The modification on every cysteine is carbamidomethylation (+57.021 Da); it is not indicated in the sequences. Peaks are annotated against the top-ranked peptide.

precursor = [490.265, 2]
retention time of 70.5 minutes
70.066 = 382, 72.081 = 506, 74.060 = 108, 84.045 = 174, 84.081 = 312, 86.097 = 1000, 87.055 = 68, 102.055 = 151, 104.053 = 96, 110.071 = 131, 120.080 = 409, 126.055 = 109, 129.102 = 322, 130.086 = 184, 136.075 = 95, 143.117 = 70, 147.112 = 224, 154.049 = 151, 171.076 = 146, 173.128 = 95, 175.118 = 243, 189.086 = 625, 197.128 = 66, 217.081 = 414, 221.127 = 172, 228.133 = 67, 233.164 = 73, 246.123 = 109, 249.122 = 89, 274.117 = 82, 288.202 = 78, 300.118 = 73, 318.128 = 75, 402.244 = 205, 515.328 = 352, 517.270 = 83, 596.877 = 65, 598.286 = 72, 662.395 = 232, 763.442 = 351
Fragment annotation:
175.12: y1+
288.20: y2+
402.24: y3+
515.33: y4+
662.40: y5+
763.44: y6+
217.08: b2+
318.13: b3+
300.12: b3-H2O+
189.09: a2+
221.13: int. TF-CO
228.13: int. IN
249.12: int. TF
74.06: immonium T
84.05: immonium E-H2O
86.10: immonium L/I
87.06: immonium N
102.06: immonium E
120.08: immonium F
Interpretation: SETFINLR (confidence 99%)
Modified residues: none
Elemental formula: C43H70N12O14
Intensity explained: 59%
Precursor neutral mass: 978.515 Da
Order taken from the database: S1-E2

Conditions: The sample under study is from Sparus aurata. Enzymatic digestion was performed using trypsin. Data acquired on Q Exactive.